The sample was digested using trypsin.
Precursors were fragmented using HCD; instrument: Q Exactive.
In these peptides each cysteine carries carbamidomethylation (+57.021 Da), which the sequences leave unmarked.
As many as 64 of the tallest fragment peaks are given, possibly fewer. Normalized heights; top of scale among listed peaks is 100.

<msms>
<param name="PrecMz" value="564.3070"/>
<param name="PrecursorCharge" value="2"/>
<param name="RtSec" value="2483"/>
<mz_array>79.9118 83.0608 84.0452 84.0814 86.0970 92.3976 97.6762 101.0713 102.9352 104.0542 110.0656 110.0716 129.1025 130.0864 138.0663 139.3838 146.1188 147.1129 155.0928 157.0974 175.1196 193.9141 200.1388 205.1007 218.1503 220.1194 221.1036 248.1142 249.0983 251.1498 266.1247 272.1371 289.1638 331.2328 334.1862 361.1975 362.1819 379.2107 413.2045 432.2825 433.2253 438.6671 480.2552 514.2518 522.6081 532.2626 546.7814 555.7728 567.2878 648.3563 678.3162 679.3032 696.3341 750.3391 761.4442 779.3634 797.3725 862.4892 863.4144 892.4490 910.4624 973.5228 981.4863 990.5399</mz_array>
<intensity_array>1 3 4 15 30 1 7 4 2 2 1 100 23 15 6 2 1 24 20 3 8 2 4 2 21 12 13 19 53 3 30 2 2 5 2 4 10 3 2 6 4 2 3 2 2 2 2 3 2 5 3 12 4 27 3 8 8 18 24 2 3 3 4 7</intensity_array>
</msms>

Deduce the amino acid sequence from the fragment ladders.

The neutral mass is 1126.599 Da for the 2+ precursor at m/z 564.3070.

y ions: C-terminus first, starting mass water plus a proton (19.018):
y1 147.1129: +128.0951 = K
y2 218.1503: +71.0374 = A
y3 331.2328: +113.0825 = L/I
y4 432.2825: +101.0497 = T
y6 648.3563: +216.0738 = maybe D + T, or E + S; order not shown
y7 761.4442: +113.0879 = L/I
y8 862.4892: +101.0450 = T
y9 990.5399: +128.0507 = Q
From the last y ion to the intact peptide (MH+): 137.07 = H

Stepping through the b ions from the N-terminus, beginning from a proton (1.007):
b2 266.1247: +265.1174 = maybe H + Q; order not shown
b4 480.2552: +214.1305 = maybe L/I + T; order not shown
b5 567.2878: +87.0326 = S
b6 696.3341: +129.0463 = E
b7 797.3725: +101.0384 = T
b8 910.4624: +113.0899 = L/I
b9 981.4863: +71.0239 = A
Whole peptide (MH+, less water) minus the last b ion: 128.11 = K

We match the spectrum to HQTLSETLAK, calculated mass 1126.598 Da. The mass differences alone cannot distinguish L from I.

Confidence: almost certain, 99%
Identified fragments:
- y1, 147.11
- y2, 218.15
- y3, 331.23
- y4, 432.28
- y6, 648.36
- y7, 761.44
- y8, 862.49
- y9, 990.54
- b2, 266.12
- b4, 480.26
- b5, 567.29
- b6, 696.33
- b7, 797.37
- b8, 910.46
- b9, 981.49
- y1-H2O, 129.10
- y1-NH3, 130.09
- y2-H2O, 200.14
- y9-NH3, 973.52
- b2-H2O, 248.11
- b2-NH3, 249.10
- b6-H2O, 678.32
- b6-NH3, 679.30
- b7-H2O, 779.36
- b8-H2O, 892.45
- imm E-H2O, 84.05
- imm K-NH3, 84.08
- imm L/I, 86.10
- imm Q, 101.07
- imm H, 110.07